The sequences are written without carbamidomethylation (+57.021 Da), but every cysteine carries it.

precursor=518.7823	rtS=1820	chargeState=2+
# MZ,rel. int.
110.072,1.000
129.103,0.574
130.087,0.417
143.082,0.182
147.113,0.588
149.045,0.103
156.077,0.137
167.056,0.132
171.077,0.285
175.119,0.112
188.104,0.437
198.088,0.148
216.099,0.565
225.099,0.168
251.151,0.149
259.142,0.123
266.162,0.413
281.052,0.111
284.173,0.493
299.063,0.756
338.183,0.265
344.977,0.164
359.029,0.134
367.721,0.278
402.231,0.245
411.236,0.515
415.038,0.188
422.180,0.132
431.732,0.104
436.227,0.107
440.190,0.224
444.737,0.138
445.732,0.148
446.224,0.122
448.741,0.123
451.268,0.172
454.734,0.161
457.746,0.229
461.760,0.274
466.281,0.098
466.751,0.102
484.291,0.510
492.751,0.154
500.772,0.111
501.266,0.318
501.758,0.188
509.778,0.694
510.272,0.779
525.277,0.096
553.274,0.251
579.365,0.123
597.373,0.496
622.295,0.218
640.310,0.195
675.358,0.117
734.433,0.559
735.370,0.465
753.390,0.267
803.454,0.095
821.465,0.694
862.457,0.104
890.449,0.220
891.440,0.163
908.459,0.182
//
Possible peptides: {"NTSHLSIHK": 0.99}
Theoretical neutral mass: 1035.5461 Da | Precursor error: +3.8 ppm | Backbone bonds with an ion: 8 of 8 | Taxon: Homo sapiens | Neutral mass: 1035.550 Da | Order taken from the database: none
Ions assigned:
147.113: y1+
284.173: y2+
484.291: y4+
597.373: y5+
734.433: y6+
367.721: y6++
821.465: y7+
411.236: y7++
461.760: y8++
216.099: b2+
440.190: b4+
553.274: b5+
640.310: b6+
753.390: b7+
890.449: b8+
445.732: b8++
129.103: y1-H2O+
130.087: y1-NH3+
266.162: y2-H2O+
466.281: y4-H2O+
579.365: y5-H2O+
803.454: y7-H2O+
402.231: y7-H2O++
198.088: b2-H2O+
422.180: b4-H2O+
622.295: b6-H2O+
188.104: a2+
525.277: a5+
862.457: a8+
509.778: precursor-H2O++
510.272: precursor-NH3++
225.099: int SH
251.151: int HL
338.183: int SHL
451.268: int HLSI
110.072: Imm-H

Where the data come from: Species: Homo sapiens. Precursor fragmentation: HCD.